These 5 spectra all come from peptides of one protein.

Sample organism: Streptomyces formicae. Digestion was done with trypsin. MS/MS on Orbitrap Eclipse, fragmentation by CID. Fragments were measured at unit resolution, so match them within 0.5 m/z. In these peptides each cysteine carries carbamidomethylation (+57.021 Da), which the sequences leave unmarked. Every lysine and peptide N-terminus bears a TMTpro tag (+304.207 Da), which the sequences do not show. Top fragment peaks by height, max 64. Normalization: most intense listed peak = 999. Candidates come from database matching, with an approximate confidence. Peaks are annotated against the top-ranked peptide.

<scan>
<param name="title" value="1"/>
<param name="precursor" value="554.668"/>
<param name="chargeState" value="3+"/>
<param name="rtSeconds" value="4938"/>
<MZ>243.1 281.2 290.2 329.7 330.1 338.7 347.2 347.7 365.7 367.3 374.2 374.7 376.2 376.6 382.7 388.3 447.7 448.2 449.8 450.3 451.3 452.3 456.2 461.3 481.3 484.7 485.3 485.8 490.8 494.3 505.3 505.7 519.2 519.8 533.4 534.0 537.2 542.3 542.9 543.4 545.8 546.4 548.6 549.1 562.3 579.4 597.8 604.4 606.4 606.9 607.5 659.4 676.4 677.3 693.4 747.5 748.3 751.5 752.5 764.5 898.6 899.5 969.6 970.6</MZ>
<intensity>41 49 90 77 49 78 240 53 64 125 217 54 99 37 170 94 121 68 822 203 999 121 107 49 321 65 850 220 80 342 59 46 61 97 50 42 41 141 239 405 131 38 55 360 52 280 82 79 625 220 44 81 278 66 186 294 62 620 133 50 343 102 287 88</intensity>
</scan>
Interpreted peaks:
  451.3 y1
  485.3 b6^2+
  449.8 b5^2+
  606.4 b8^2+
  751.5 b4
  549.1 precursor-H2O^3+
  898.6 b5
  747.5 y4-NH3
  969.6 b6
  579.4 y2
  676.4 y3-NH3
  347.2 y3^2+
  693.4 y3
  382.7 y4^2+
  542.3 b7^2+
  752.5 b4 13C
  367.3 b4-H2O^2+
  452.3 y1 13C
  456.2 y5^2+
  899.5 b5 13C
  376.2 b4^2+ or a1
  290.2 y2^2+
  970.6 b6 13C
  604.4 b3
  677.3 y3-NH3 13C
  748.3 y4-NH3 13C
  562.3 y2-NH3
  533.4 b7-H2O^2+
  764.5 y4
Likeliest peptide: VVTFFANQK
Match confidence: very strong, 99%

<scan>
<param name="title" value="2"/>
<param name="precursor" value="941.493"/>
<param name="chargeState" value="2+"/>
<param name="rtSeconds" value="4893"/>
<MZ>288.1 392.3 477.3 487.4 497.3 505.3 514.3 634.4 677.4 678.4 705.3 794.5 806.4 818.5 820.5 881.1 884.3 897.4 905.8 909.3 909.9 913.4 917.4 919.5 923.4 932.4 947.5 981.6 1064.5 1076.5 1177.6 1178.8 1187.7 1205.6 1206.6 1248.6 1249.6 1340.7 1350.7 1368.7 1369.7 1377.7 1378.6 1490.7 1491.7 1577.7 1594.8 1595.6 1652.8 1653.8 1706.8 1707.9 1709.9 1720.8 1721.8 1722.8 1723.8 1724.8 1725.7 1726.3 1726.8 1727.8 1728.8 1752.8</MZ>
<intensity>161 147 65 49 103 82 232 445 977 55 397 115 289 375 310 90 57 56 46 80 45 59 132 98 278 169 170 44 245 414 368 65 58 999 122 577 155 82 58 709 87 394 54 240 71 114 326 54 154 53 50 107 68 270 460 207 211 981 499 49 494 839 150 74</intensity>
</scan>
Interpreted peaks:
  1205.6 b8
  677.4 y5
  1368.7 b9
  1248.6 y10
  634.4 b3
  1076.5 b7
  705.3 b4
  1377.7 y11
  818.5 b5
  1177.6 y9
  1594.8 b11
  806.4 y6
  1064.5 y8
  1490.7 y12
  514.3 y4
  947.5 b6
  932.4 precursor-H2O^2+
  288.1 y2
  1249.6 y10 13C
  392.3 b1
  917.4 y7-H2O
  1206.6 b8 13C
  1577.7 b11-NH3
  1707.9 b12
  497.3 y4-NH3
  919.5 a6
  1369.7 b9 13C
  1340.7 a9
  505.3 b2
  1491.7 y12 13C
  477.3 a2
  1187.7 b8-H2O
  1350.7 b9-H2O
  678.4 y5 13C
  1378.6 y11 13C
  1595.6 b11 13C
  487.4 b2-H2O
Likeliest peptide: SLEALEEEYPELR
Match confidence: very strong, 99%

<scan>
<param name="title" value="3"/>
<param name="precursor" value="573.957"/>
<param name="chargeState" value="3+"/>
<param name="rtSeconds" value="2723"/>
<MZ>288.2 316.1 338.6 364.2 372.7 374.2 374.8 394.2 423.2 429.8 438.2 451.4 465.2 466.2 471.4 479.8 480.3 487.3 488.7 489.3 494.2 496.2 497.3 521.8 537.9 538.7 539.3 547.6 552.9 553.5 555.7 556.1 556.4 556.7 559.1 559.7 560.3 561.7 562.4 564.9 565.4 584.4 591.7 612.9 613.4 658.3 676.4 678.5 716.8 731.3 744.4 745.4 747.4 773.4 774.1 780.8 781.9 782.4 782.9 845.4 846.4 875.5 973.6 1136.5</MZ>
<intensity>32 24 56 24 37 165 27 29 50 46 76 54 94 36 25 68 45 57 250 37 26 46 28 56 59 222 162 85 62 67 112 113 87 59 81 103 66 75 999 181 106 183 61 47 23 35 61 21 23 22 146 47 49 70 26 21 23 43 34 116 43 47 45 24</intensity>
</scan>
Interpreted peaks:
  562.4 b2
  488.7 b6^2+
  584.4 y5
  374.2 b4^2+
  744.4 y6
  845.4 y7
  559.7 b7-H2O^2+
  465.2 b1
  773.4 b11^2+
  676.4 b3
  423.2 y7^2+
  747.4 b4
  745.4 y6 13C
  875.5 b5
  973.6 y8
  846.4 y7 13C
  372.7 y6^2+
  466.2 b1 13C
  288.2 y2
  1136.5 b7
  716.8 b10^2+
Likeliest peptide: CPNAQTCPAQLR
Match confidence: very strong, 99%

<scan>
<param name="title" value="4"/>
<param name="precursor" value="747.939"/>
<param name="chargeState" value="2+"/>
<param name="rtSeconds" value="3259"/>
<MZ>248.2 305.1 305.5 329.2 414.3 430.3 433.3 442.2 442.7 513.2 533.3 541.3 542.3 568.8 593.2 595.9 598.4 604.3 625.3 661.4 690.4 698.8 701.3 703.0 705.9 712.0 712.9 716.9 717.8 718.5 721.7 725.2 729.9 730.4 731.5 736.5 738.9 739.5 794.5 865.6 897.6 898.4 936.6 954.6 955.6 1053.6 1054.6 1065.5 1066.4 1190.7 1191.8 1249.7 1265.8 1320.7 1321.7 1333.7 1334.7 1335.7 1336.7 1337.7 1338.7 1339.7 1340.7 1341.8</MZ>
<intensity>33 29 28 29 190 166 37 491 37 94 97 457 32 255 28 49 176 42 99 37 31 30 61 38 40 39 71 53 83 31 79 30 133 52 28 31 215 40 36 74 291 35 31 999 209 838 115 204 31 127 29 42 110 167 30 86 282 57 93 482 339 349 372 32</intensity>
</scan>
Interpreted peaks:
  954.6 y10
  1053.6 y11
  442.2 b1
  541.3 b2
  897.6 y9
  568.8 b9^2+
  738.9 precursor-H2O^2+
  955.6 y10 13C
  1065.5 b8
  414.3 a1
  598.4 b3
  1320.7 b11
  430.3 y4
  1054.6 y11 13C
  625.3 b10^2+
  533.3 b8^2+
  513.2 a2
  865.6 b6
  701.3 y7
  1249.7 b10
  794.5 b5
  898.4 y9 13C
  1066.4 b8 13C
  1321.7 b11 13C
Likeliest peptide: HVGPVAAEALAR
Match confidence: very strong, 99%

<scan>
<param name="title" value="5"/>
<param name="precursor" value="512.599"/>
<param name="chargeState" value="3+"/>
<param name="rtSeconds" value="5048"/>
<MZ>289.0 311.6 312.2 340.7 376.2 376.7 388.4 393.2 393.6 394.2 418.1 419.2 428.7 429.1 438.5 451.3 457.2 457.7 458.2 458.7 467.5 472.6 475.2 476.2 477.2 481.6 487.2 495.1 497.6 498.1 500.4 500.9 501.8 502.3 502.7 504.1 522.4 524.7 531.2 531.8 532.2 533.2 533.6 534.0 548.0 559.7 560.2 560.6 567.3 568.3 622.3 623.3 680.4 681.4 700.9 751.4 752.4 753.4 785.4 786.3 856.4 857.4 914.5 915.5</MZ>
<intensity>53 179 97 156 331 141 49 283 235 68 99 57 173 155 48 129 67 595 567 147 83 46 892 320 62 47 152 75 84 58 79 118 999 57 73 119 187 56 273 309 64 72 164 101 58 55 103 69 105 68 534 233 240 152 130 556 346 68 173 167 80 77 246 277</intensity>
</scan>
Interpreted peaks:
  475.2 y4
  457.7 b5^2+
  751.4 b4
  622.3 y5
  752.4 b4 13C
  376.2 b4^2+
  476.2 y4 13C
  531.8 b6^2+
  393.2 y6^2+
  914.5 b5
  680.4 b3
  623.3 y5 13C
  522.4 b6-H2O^2+
  311.6 y5^2+
  785.4 y6
  428.7 y7^2+
  567.3 b2
  418.1 y3
  856.4 y7
  457.2 y4-H2O
  559.7 b7^2+
Likeliest peptide: DFIAYFGENR
Match confidence: very strong, 99%

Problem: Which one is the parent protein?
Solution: DNA ligase (ligA, A0A291QFV7).

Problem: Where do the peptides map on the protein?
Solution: SLEALEEEYPELR (50-62), DFIAYFGENR (275-284), CPNAQTCPAQLR (434-445), VVTFFANQK (521-529), HVGPVAAEALAR (562-573).

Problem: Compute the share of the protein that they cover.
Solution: 56 of 727 residues (8%).